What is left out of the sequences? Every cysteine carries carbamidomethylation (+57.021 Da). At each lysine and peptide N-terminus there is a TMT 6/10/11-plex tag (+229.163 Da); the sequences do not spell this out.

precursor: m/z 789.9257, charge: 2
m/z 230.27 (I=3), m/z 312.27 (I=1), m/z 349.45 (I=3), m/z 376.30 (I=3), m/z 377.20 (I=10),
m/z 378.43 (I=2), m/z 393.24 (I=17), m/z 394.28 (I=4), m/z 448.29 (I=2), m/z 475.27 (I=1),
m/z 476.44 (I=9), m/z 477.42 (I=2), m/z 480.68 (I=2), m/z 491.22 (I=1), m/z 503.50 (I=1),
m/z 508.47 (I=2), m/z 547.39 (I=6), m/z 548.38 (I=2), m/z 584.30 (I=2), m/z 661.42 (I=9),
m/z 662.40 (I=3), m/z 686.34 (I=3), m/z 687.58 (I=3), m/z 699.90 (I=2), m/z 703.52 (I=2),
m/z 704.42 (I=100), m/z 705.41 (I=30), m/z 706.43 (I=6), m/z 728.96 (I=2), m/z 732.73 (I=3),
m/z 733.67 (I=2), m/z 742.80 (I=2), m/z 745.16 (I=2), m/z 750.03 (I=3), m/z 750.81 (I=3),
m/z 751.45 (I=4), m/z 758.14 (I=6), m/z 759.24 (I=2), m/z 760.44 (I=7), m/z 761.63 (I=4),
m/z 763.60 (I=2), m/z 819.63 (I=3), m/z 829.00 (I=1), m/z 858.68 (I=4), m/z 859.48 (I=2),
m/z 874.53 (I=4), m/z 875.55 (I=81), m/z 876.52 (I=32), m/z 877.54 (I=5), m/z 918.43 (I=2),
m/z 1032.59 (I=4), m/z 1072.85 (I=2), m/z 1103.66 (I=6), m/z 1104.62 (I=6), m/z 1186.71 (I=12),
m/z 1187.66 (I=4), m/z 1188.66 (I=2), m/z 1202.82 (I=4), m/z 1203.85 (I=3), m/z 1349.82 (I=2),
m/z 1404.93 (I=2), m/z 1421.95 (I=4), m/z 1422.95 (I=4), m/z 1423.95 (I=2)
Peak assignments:
y3 +FAR: 393.24
y6 +PVD: 704.42
y9 +NVD: 1032.59
y10 +A: 1103.66
y11 +V: 1202.82
b1 +F: 377.20
b2 +V: 476.44
b3 +A: 547.39
b4 +N: 661.42
b5 +V: 760.44
b6 +D: 875.55
b9 +PVD: 1186.71
y3-NH3: 376.30
y6-H2O: 686.34
a2: 448.29
y3+i: 394.28
b2+i: 477.42
b3+i: 548.38
b4+i: 662.40
y6+i: 705.41
b5+i: 761.63
b6+i: 876.52
b9+i: 1187.66
y11+i: 1203.85
Best hit: FVANVDPVDFAR
Match probability: 99%
Not ruled out: nothing close
Modified residues: only the fixed ones
Calculated mass: 1577.8405 Da
Precursor mass error: -2.3 ppm
Explained intensity: 77%
Cleavages seen: 7 of 11
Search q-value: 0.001
Measured neutral mass: 1577.837 Da
Residues the ladder does not order: P7-D9, F10-R12

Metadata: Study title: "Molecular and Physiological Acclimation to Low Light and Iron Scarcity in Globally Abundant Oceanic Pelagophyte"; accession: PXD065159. Sample species: Pelagomonas calceolata. Conditions of this sample: strain: CCMP1756; material: cells; medium: Aquil synthetic seawater; mixed conditions: iron replete, deplete and resupply at high and low light, day and night, plus pooled reference; fraction: 10. The protease here was trypsin. MS instrument: LTQ Orbitrap Velos | fragmentation: CID. Fragment tolerance: 0.5 m/z.